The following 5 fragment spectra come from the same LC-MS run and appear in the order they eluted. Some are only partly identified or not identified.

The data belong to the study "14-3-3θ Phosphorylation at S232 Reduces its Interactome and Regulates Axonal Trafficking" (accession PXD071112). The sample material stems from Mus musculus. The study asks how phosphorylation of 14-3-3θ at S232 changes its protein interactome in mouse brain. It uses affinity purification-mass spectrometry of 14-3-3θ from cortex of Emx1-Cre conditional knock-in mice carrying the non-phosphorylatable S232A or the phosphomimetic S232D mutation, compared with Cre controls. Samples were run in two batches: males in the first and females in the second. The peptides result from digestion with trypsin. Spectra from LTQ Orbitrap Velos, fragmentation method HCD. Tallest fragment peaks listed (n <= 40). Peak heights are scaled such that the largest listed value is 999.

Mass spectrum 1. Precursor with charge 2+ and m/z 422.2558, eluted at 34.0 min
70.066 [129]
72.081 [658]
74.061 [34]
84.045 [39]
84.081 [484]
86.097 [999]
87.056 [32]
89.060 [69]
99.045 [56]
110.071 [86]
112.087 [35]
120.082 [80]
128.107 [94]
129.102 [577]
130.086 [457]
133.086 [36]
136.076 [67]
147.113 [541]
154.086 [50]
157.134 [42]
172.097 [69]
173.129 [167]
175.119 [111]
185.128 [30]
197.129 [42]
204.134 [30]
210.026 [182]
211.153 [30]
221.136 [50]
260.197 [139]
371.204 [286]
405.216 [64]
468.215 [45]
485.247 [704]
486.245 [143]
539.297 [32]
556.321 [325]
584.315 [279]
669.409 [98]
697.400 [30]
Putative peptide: RVDNVLK (95%)
Modified residues: none
Elemental formula: C36H66N12O11
Order not shown by the fragments: R1-D3
Fragment assignments:
70.066 [129] = ?
72.081 [658] = imm. V
74.061 [34] = ?
84.045 [39] = ?
84.081 [484] = imm. K-17
86.097 [999] = imm. L/I
87.056 [32] = imm. N
89.060 [69] = ?
99.045 [56] = ?
110.071 [86] = ?
112.087 [35] = imm. R-17
120.082 [80] = ?
128.107 [94] = ?
129.102 [577] = y1-18
130.086 [457] = y1-17
133.086 [36] = ?
136.076 [67] = ?
147.113 [541] = y1
154.086 [50] = ?
157.134 [42] = ?
172.097 [69] = ?
173.129 [167] = ?
175.119 [111] = ?
185.128 [30] = ?
197.129 [42] = ?
204.134 [30] = ?
210.026 [182] = ?
211.153 [30] = ?
221.136 [50] = ?
260.197 [139] = y2
371.204 [286] = b3
405.216 [64] = ?
468.215 [45] = b4-17
485.247 [704] = b4
486.245 [143] = ?
539.297 [32] = ?
556.321 [325] = a5
584.315 [279] = b5
669.409 [98] = a6
697.400 [30] = b6

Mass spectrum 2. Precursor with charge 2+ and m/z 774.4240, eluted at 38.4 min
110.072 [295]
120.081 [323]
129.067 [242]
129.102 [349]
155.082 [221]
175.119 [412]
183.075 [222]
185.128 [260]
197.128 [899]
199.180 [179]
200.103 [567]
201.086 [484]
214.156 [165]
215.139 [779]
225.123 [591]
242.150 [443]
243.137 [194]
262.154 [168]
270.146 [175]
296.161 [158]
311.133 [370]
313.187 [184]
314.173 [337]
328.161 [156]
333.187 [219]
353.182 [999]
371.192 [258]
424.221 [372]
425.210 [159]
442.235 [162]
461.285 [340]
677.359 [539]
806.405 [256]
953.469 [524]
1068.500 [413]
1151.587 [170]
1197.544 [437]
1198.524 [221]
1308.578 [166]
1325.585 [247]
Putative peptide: NSLETLLYKPVDR (60%)
Fragment assignments:
110.072 [295] = ?
120.081 [323] = ?
129.067 [242] = ?
129.102 [349] = ?
155.082 [221] = ?
175.119 [412] = y1
183.075 [222] = ?
185.128 [260] = ?
197.128 [899] = ?
199.180 [179] = ?
200.103 [567] = ?
201.086 [484] = ?
214.156 [165] = ?
215.139 [779] = ?
225.123 [591] = ?
242.150 [443] = ?
243.137 [194] = ?
262.154 [168] = ?
270.146 [175] = ?
296.161 [158] = ?
311.133 [370] = ?
313.187 [184] = ?
314.173 [337] = ?
328.161 [156] = ?
333.187 [219] = ?
353.182 [999] = ?
371.192 [258] = ?
424.221 [372] = ?
425.210 [159] = ?
442.235 [162] = ?
461.285 [340] = ?
677.359 [539] = ?
806.405 [256] = ?
953.469 [524] = ?
1068.500 [413] = ?
1151.587 [170] = ?
1197.544 [437] = ?
1198.524 [221] = ?
1308.578 [166] = ?
1325.585 [247] = ?
Probable co-eluting peptide: ELQAQIAELQEDFESEKASR [z=3] - 333.187 = y3; 371.192 = b3; 461.285 = y4; 677.359 = y6; 806.405 = y7; 953.469 = y8; 1068.500 = y9; 1197.544 = y10

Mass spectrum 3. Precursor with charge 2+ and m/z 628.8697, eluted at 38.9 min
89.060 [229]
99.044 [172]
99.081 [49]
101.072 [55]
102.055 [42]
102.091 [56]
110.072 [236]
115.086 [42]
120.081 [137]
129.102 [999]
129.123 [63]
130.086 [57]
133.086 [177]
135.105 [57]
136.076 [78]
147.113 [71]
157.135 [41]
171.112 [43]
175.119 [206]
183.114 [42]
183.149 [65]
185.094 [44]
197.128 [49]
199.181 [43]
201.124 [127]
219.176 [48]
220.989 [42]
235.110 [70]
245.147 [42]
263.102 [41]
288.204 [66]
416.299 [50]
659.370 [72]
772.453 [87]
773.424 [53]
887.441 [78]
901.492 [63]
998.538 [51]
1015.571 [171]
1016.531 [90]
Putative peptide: KLKNELNELR (80%) or LKNELNELRK (10%)
The fragments do not clearly separate these candidates.
Fragment assignments, assuming the first:
89.060 [229] = ?
99.044 [172] = ?
99.081 [49] = ?
101.072 [55] = ?
102.055 [42] = imm. E
102.091 [56] = ?
110.072 [236] = ?
115.086 [42] = ?
120.081 [137] = ?
129.102 [999] = ?
129.123 [63] = ?
130.086 [57] = ?
133.086 [177] = ?
135.105 [57] = ?
136.076 [78] = ?
147.113 [71] = ?
157.135 [41] = ?
171.112 [43] = ?
175.119 [206] = y1
183.114 [42] = ?
183.149 [65] = ?
185.094 [44] = ?
197.128 [49] = ?
199.181 [43] = ?
201.124 [127] = ?
219.176 [48] = ?
220.989 [42] = ?
235.110 [70] = ?
245.147 [42] = ?
263.102 [41] = ?
288.204 [66] = y2
416.299 [50] = ?
659.370 [72] = ?
772.453 [87] = ?
773.424 [53] = y6
887.441 [78] = y7
901.492 [63] = ?
998.538 [51] = y8-17
1015.571 [171] = y8
1016.531 [90] = ?

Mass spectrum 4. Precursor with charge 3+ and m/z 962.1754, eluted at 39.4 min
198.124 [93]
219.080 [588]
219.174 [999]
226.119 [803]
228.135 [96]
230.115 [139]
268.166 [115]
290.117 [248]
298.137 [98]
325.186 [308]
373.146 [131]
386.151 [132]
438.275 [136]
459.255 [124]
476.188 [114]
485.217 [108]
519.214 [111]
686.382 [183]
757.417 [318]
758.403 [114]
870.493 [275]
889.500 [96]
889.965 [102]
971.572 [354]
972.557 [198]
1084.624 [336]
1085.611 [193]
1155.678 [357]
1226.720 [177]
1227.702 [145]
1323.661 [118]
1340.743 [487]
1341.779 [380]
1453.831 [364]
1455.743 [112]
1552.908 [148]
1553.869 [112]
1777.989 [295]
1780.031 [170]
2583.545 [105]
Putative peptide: M(+15.99)AATQIDSLC(+57.02)PQVINAALTLAARPQSK (99%)
Modified residues: oxidation on M1 and carbamidomethylation on C10
Elemental formula: C122H210N36O40S2
Order not shown by the fragments: M1-A2, T4-Q5, I6-C10, P11-Q12, T19-L20, A22-R23, P24-K27
Fragment assignments:
198.124 [93] = ?
219.080 [588] = b2
219.174 [999] = ?
226.119 [803] = b3-64
228.135 [96] = ?
230.115 [139] = ?
268.166 [115] = ?
290.117 [248] = b3
298.137 [98] = ?
325.186 [308] = int. PQV
373.146 [131] = b4-18
386.151 [132] = ?
438.275 [136] = ?
459.255 [124] = y4
476.188 [114] = ?
485.217 [108] = int. C(+57.02)PQV
519.214 [111] = b5
686.382 [183] = y6
757.417 [318] = y7
758.403 [114] = ?
870.493 [275] = ?
889.500 [96] = y17^2
889.965 [102] = ?
971.572 [354] = y9
972.557 [198] = ?
1084.624 [336] = y10
1085.611 [193] = ?
1155.678 [357] = y11
1226.720 [177] = y12
1227.702 [145] = ?
1323.661 [118] = ?
1340.743 [487] = y13
1341.779 [380] = ?
1453.831 [364] = y14
1455.743 [112] = ?
1552.908 [148] = y15
1553.869 [112] = ?
1777.989 [295] = y17
1780.031 [170] = ?
2583.545 [105] = ?

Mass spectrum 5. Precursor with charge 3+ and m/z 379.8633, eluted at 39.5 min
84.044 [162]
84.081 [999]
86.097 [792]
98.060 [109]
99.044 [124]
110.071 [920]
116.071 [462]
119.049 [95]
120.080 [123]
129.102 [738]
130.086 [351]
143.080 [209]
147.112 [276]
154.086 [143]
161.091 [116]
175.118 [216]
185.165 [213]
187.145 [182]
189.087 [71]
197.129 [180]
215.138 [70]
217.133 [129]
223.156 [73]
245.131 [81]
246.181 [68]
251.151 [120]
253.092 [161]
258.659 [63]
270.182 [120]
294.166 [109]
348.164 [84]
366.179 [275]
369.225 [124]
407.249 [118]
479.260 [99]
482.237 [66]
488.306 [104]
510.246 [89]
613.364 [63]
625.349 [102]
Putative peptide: RHIHGESSSK (90%)
Modified residues: none
Elemental formula: C46H76N18O16
Order not shown by the fragments: R1-H2, H4-S7
Fragment assignments:
84.044 [162] = imm. E-18
84.081 [999] = imm. K-17
86.097 [792] = imm. L/I
98.060 [109] = ?
99.044 [124] = ?
110.071 [920] = imm. H
116.071 [462] = ?
119.049 [95] = ?
120.080 [123] = ?
129.102 [738] = y1-18
130.086 [351] = y1-17
143.080 [209] = ?
147.112 [276] = y1
154.086 [143] = ?
161.091 [116] = y3^2
175.118 [216] = ?
185.165 [213] = ?
187.145 [182] = ?
189.087 [71] = ?
197.129 [180] = ?
215.138 [70] = ?
217.133 [129] = ?
223.156 [73] = ?
245.131 [81] = ?
246.181 [68] = ?
251.151 [120] = ?
253.092 [161] = ?
258.659 [63] = ?
270.182 [120] = ?
294.166 [109] = b2
348.164 [84] = ?
366.179 [275] = ?
369.225 [124] = ?
407.249 [118] = b3
479.260 [99] = ?
482.237 [66] = y9-18^2
488.306 [104] = ?
510.246 [89] = ?
613.364 [63] = ?
625.349 [102] = ?